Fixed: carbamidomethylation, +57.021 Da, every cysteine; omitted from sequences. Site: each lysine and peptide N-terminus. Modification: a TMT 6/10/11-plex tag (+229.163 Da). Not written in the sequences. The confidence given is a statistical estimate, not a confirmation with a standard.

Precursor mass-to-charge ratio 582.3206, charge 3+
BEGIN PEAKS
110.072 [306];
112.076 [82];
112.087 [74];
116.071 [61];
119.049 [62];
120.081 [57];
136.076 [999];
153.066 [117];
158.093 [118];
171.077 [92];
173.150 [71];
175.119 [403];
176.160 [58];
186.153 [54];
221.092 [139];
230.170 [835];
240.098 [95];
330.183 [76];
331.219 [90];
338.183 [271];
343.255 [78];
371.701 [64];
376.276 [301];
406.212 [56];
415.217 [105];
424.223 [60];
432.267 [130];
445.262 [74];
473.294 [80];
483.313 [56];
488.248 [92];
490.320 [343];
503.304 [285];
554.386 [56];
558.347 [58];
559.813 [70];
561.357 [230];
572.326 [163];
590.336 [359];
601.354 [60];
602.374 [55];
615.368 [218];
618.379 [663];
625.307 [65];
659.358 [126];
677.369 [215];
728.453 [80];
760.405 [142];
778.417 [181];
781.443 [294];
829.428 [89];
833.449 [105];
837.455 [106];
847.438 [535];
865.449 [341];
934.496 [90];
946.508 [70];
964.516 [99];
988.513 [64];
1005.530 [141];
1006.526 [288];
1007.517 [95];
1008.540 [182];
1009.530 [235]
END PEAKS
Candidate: TTASSTSVYGANK (confidence 0.99)
Chemical formula: C69[13C]8H127N17[15N]2O26 | Calculated mass: 1743.9409 Da | Error: -0.5 ppm | Share of listed intensity explained: 60% | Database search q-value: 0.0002 | Protein: 205 kDa microtubule-associated protein (Map205, P23226) | Taxon: Drosophila melanogaster | Order taken from the database: none
What each peak is:
- 136.076: immonium Y
- 221.092: int. YG
- 230.170: cleaved tag
- 331.219: b1
- 376.276: y1
- 432.267: b2
- 473.294: y2-NH3
- 490.320: y2
- 503.304: b3
- 561.357: y3
- 572.326: b4-H2O
- 590.336: b4
- 601.354: y4-NH3
- 618.379: y4
- 659.358: b5-H2O
- 677.369: b5
- 760.405: b6-H2O
- 778.417: b6
- 781.443: y5
- 837.455: a7
- 847.438: b7-H2O
- 865.449: b7
- 946.508: b8-H2O
- 964.516: b8

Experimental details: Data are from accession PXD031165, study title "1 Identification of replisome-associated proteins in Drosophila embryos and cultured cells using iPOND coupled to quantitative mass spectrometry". The sample analysed here came from Drosophila melanogaster. iPOND (isolation of proteins on nascent DNA) coupled to TMT quantitative proteomics was used to identify replication fork-associated proteins in post-MZT Drosophila embryos and cultured S2 cells. EdU pulse-labelled samples were compared with thymidine chase controls across biological replicates multiplexed in one TMT experiment per system. Recorded for this sample: extract: iPOND streptavidin pull-down of EdU-labelled nascent chromatin; multiplexed conditions: EdU pulse and thymidine chase replicates. The protease here was trypsin. The data were collected using HCD fragmentation.